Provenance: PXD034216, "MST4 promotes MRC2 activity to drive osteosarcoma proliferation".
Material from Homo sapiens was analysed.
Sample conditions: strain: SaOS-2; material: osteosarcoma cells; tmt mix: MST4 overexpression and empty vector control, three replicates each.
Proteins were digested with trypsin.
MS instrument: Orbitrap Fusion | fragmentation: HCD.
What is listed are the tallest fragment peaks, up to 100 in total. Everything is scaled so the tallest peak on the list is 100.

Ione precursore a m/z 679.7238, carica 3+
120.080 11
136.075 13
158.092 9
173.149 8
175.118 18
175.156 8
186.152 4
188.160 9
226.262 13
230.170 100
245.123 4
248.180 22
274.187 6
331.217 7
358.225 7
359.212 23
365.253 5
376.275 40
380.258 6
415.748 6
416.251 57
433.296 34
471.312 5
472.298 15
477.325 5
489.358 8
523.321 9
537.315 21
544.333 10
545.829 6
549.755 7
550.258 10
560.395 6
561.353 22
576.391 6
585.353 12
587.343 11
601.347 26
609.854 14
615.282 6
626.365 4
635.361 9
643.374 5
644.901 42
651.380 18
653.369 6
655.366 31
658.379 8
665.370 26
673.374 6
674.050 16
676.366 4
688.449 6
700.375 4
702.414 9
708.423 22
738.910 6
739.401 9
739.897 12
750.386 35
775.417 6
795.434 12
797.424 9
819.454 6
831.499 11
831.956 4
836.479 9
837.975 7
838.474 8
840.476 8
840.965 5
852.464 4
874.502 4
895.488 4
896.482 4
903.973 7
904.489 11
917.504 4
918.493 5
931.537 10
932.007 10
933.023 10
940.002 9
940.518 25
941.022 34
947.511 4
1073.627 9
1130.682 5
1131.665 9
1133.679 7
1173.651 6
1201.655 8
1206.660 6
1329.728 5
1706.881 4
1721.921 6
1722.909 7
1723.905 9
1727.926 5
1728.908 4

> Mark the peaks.
230.17 → cleaved tag
416.25 → b3++
376.28 → y1
433.30 → y2
601.35 → b6++
665.37 → b7++
359.21 → b1
561.35 → y3
708.42 → y4
537.32 → b5++
674.05 → precursor-NH3+++
120.08 → Imm-F
831.50 → b3
544.33 → y3-NH3
1073.63 → b5
836.48 → y5
331.22 → a1
1206.66 → y8
819.45 → y5-NH3
738.91 → b8++
1329.73 → b7
947.51 → y6-NH3

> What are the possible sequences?
- [TMT6plex]-EK[TMT6plex]DIEQQFQGK[TMT6plex]	99%

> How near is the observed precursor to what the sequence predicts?
The calculated m/z comes out at 679.7243, for an error of -0.7 ppm.

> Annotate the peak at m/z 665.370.
The ion b7++ gives the peak at m/z 665.370; it corresponds to the first 7 residues (EKDIEQQ), charge 2+.

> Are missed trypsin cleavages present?
It contains 1, located after K2.